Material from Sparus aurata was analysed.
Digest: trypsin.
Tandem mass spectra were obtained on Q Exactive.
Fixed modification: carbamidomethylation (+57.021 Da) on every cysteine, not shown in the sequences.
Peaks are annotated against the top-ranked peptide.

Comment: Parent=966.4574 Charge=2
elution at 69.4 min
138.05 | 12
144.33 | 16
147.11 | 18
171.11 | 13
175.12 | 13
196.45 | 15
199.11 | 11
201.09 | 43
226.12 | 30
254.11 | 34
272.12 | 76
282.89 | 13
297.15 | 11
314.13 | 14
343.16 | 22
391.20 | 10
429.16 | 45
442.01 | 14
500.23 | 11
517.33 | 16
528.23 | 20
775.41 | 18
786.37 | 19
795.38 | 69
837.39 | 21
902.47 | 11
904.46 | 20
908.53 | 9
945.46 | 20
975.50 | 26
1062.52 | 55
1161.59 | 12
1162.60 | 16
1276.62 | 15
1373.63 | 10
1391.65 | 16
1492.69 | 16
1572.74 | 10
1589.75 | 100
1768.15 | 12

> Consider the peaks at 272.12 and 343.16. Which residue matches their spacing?
They sit 71.04 apart, and that matches alanine (A) (residue mass 71.04).

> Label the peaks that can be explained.
147.11,y(1)+
517.33,y(5)+
775.41,y(7)+
904.46,y(8)+
975.50,y(9)+
1062.52,y(10)+
1161.59,y(11)+
1276.62,y(12)+
1391.65,y(13)+
1492.69,y(14)+
1589.75,y(15)+
795.38,y(15)++
201.09,b(2)+
272.12,b(3)+
343.16,b(4)+
1373.63,y(13)-H2O+
786.37,y(15)-H2O++
254.11,b(3)-H2O+
171.11,int(GL)
199.11,int(PT)
314.13,int(PTD)
429.16,int(PTDD)
528.23,int(PTDDV)
1162.60,y(11)+ isotope

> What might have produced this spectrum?
EAAAPTDDVSAEEETGLVK (prob. 99%)

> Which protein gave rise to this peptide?
NAD-dependent protein deacylase sirtuin-6 (SIRT6, A0A671WZQ4), residues 315 to 333.

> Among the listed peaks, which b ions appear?
b2, b3 and b4.

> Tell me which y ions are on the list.
y1, y5, y7, y8, y9, y10, y11, y12, y13, y14 and y15.

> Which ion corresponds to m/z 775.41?
For m/z 775.41, the assignment is y(7)+: the last 7 residues (EETGLVK), charge 1+.